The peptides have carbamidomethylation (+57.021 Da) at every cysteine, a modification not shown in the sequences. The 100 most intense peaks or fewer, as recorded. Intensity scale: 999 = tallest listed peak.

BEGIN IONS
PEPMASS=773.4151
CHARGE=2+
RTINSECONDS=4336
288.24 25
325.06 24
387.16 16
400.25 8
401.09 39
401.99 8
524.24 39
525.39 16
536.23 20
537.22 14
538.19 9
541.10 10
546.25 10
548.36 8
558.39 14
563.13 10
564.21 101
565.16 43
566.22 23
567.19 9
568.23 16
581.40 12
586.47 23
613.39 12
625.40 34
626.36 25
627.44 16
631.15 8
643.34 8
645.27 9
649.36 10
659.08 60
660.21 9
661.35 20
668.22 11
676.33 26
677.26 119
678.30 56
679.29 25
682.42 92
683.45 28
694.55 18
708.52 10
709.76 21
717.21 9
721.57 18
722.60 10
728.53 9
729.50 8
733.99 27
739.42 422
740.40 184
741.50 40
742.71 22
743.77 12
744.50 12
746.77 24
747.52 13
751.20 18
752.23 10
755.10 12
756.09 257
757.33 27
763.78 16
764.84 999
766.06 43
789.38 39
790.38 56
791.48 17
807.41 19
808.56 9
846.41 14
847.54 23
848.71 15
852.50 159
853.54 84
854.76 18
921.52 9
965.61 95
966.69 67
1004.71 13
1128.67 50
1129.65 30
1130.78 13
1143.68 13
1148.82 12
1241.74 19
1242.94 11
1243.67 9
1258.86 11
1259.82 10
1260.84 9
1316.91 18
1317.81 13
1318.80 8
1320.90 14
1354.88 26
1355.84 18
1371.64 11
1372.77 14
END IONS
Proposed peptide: QTGMYLIGGTHVIR, high
Formula: C68H112N20O19S | Monoisotopic mass: 1544.8133 Da | Error: +1.5 ppm | Explained intensity: 69% | Cleavages seen: 9 of 13 | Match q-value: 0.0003 | Protein's organism: Thermaerobacillus caldiproteolyticus
Fragment annotation: 288.24 [y(2)] | 401.09 [b(4)-NH3] | 401.99 [b(4)-NH3 M+1] | 524.24 [y(4)] | 525.39 [y(4) M+1] | 564.21 [b(5)-NH3] | 565.16 [b(5)-NH3 M+1] | 625.40 [y(5)] | 659.08 [y(12)^2] | 676.33 [b(6)-H2O] | 677.26 [b(6)-NH3] | 678.30 [b(6)-NH3 M+1] | 682.42 [y(6)] | 683.45 [y(6) M+1] | 739.42 [y(7)] | 740.40 [y(7) M+1] | 764.84 [p-H2O^2] | 789.38 [b(7)-H2O] | 790.38 [b(7)-NH3] | 791.48 [b(7)-NH3 M+1] | 847.54 [b(8)-NH3] | 848.71 [b(8)-NH3 M+1] | 852.50 [y(8)] | 853.54 [y(8) M+1] | 965.61 [y(9)] | 966.69 [y(9) M+1] | 1128.67 [y(10)] | 1129.65 [y(10) M+1]

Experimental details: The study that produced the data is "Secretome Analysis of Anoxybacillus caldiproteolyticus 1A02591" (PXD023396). Sampled organism(s): Thermaerobacillus caldiproteolyticus. Conditions of this sample: strain: 1A02591; material: culture supernatant (secretome); medium: casein medium (0.3% casein, 0.2% yeast extract, artificial seawater, pH 7.5); time: 12 h growth at 55°C; extract: TCA/acetone precipitated proteins, trypsin digest; genome: JAEILW000000000. Proteins were subjected to digestion with trypsin. How were the spectra acquired? On LTQ Orbitrap Elite, using CID. The fragment scans are low resolution (about ±0.5 m/z).